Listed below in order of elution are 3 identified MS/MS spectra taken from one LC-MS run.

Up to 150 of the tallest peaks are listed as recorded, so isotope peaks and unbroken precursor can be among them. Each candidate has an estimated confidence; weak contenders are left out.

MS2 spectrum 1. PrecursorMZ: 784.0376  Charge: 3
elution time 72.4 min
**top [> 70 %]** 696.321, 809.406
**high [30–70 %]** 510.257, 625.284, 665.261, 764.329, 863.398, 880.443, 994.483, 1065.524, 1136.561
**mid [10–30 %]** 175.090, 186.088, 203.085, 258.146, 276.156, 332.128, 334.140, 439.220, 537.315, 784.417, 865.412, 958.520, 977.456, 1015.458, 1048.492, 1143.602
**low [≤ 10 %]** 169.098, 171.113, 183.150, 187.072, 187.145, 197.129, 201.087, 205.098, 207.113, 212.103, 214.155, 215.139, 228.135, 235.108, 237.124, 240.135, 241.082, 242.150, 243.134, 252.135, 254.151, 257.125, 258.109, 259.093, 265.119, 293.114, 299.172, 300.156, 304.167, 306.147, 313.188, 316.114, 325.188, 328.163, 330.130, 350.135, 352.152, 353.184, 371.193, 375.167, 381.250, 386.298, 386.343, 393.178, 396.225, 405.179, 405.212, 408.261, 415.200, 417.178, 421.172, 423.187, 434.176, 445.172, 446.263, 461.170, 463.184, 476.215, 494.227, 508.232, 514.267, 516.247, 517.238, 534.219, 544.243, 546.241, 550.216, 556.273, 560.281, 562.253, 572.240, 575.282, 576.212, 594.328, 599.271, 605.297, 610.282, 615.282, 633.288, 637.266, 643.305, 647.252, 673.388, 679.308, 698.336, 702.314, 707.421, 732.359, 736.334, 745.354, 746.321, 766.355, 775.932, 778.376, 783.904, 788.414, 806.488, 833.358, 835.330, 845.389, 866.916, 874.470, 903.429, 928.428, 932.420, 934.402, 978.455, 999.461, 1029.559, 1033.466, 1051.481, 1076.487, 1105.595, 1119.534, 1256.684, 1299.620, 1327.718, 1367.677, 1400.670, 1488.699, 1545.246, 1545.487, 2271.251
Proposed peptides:
#1 MAEEGFVVSTYAANAIADAYEK	very strong, 99%
Modifications: none
Cleavages seen: 18 of 21
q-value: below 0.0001
Order not fixed by the main ion series: M1-A2, G5-F6, E21-K22
Interpreted peaks: y2 +EK 276.16; y3 +Y 439.22; y4 +A 510.26; y5 +D 625.28; y6 +A 696.32; y7 +I 809.41; y8 +A 880.44; y9 +N 994.48; y10 +A 1065.52; y11 +A 1136.56; y12 +Y 1299.62; y13 +T 1400.67; b2 +MA 203.09; b3 +E 332.13; b4 +E 461.17; b6 +GF 665.26; b7 +V 764.33; b8 +V 863.40; b10 +ST 1051.48; y2-H2O 258.15; y9-NH3 977.46; y10-NH3 1048.49; y11-NH3 1119.53; b6-H2O 647.25; b7-H2O 746.32; b8-H2O 845.39; b9-H2O 932.42; b10-H2O 1033.47; a2 175.09; a6 637.27; a7 736.33; internal AN 186.09; internal EG 187.07; internal AE 201.09; internal GF 205.10; internal YA-CO 207.11; internal YA 235.11; internal TY-CO 237.12; internal EE-H2O 241.08; internal AAN 257.13; internal ADA 258.11; internal EE 259.09; internal TY 265.12; internal YE 293.11; internal NAI 299.17; internal IAD 300.16; internal GFV 304.17; internal YAA 306.15; internal EEG 316.11; internal AANA 328.16; internal AEE 330.13; internal EGF 334.14; internal DAY 350.14; internal STY 352.15; internal AIAD 371.19; internal ADAY 421.17; internal STYA 423.19; internal EEGF 463.18; y9-NH3 13C 978.46

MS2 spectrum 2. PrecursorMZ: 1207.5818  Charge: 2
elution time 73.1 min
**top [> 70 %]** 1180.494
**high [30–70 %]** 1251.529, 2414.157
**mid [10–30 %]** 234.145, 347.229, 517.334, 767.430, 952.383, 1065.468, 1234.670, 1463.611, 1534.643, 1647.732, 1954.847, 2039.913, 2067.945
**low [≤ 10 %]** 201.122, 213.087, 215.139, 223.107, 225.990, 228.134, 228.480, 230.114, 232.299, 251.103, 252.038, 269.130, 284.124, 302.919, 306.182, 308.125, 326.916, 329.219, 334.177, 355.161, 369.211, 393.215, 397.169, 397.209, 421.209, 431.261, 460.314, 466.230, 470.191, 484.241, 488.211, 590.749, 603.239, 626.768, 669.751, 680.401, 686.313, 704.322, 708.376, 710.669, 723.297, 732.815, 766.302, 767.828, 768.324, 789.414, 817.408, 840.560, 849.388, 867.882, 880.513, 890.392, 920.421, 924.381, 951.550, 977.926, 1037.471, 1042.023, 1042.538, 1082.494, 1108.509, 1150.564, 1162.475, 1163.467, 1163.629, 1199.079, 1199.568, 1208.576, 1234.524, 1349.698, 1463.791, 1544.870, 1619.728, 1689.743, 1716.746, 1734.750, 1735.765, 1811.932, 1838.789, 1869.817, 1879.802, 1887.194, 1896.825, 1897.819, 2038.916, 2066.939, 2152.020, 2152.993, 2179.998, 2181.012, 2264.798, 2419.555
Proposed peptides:
#1 DTDRDYWLDAPDALSYGLISK	very strong, 99%
Modifications: none
Cleavages seen: 16 of 20
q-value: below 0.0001
Order not fixed by the main ion series: D1-D3, P11-D12, S20-K21
Interpreted peaks: y2 +SK 234.15; y3 +I 347.23; y4 +L 460.31; y5 +G 517.33; y6 +Y 680.40; y7 +S 767.43; y8 +L 880.51; y9 +A 951.55; y11 +PD 1163.63; y12 +A 1234.67; y13 +D 1349.70; y16 +YWL 1811.93; y18++ +RD 1042.02; b4 488.21; b5 +D 603.24; b6 +Y 766.30; b7 +W 952.38; b8 +L 1065.47; b9 +D 1180.49; b10 +A 1251.53; b12 +PD 1463.61; b13 +A 1534.64; b13++ 767.83; b14 +L 1647.73; b15 +S 1734.75; b15++ 867.88; b16 +Y 1897.82; b17 +G 1954.85; b17++ 977.93; b18 +L 2067.95; y3-H2O 329.22; b9-H2O 1162.48; b9-NH3 1163.47; b12-H2O++ 723.30; b15-H2O 1716.75; b16-H2O 1879.80; b19-NH3++ 1082.49; a7 924.38; a8 1037.47; a14 1619.73; precursor-NH3++ 1199.08; precursor 2414.16; internal LS 201.12; internal PD 213.09; internal SY-CO 223.11; internal SY 251.10; internal DAP 284.12; internal SYG 308.13; internal YGL 334.18; internal APDA 355.16; internal LDAP 397.21; internal LSYG 421.21; internal PDALS 484.24; b13++ 13C 768.32; b15 13C 1735.77

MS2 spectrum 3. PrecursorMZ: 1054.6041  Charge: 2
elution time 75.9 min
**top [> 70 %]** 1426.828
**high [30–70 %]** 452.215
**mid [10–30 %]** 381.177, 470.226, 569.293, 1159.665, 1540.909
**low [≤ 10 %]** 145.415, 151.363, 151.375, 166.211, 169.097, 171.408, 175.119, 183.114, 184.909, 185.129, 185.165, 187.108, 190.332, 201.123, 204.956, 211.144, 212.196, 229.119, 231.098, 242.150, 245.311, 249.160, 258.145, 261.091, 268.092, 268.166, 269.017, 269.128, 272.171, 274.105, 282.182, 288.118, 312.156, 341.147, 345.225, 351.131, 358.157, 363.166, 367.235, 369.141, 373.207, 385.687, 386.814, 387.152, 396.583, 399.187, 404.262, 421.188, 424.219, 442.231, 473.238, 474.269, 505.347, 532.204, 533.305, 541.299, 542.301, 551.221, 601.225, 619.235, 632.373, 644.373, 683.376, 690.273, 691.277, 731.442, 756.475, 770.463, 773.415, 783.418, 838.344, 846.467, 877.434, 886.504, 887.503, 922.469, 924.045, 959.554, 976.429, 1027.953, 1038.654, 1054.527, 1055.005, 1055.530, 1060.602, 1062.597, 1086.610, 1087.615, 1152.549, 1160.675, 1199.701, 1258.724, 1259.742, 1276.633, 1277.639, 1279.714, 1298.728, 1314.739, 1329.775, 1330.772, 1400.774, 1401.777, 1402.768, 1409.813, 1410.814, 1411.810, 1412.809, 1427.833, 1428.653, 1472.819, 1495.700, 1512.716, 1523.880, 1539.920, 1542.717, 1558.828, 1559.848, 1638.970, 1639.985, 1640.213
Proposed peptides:
#1 [Gln->pyro-Glu]-QVTSAVLPAVVTLDVVETRK	very strong, 99%
Modifications: cyclisation to pyroglutamate on the N-terminus
Cleavages seen: 14 of 19
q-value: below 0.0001
Order not fixed by the main ion series: Q1-T3, A9-V10, T18-K20
Interpreted peaks: y3 +TRK 404.26; y4 +E 533.31; y5 +V 632.37; y6 +V 731.44; y7 +D 846.47; y8 +L 959.55; y9 +T 1060.60; y10 +V 1159.67; y12 +AV 1329.78; y13 +P 1426.83; y14 +L 1539.92; y14++ 770.46; y15 +V 1638.97; b3 +[Gln->pyro-Glu]-QVT 312.16; b4 +S 399.19; b5 +A 470.23; b6 +V 569.29; y13-NH3 1409.81; b4-H2O 381.18; b5-H2O 452.22; a2 183.11; a5 442.23; a6 541.30; internal PA 169.10; internal VT 201.12; internal LP 211.14; internal LD 229.12; internal ET 231.10; internal SAV 258.15; internal PAV 268.17; internal LPA 282.18; internal PAVV 367.24; a6 13C 542.30; y10 13C 1160.68; y12 13C 1330.77; y13-NH3 13C 1410.81; y13 13C 1427.83; y15 13C 1639.99

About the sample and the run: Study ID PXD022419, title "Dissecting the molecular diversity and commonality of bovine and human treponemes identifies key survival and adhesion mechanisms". Sample details: organism: Treponema phagedenis; material: cell pellet. Digestion was done with trypsin. MS used: Q Exactive.